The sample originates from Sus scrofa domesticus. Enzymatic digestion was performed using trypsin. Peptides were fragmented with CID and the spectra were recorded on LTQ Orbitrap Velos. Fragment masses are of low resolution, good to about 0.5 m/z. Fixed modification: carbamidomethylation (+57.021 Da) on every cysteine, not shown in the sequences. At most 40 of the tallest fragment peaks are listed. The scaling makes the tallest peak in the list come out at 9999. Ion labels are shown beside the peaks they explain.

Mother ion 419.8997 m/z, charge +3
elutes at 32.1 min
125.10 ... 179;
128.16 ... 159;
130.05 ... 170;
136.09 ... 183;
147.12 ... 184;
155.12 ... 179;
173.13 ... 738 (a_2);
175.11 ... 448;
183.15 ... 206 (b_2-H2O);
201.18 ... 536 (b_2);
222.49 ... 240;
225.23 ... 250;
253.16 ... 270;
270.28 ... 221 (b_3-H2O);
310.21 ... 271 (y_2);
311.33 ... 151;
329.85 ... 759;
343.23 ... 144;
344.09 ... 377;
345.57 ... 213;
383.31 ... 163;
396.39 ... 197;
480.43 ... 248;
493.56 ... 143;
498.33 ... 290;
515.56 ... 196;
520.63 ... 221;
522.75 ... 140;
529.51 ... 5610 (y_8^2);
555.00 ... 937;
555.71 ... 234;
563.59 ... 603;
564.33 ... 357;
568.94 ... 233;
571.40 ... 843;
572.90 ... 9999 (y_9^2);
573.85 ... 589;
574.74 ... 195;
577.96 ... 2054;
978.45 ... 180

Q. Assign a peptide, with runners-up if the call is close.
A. {"LSSREIYVYK": "very high"}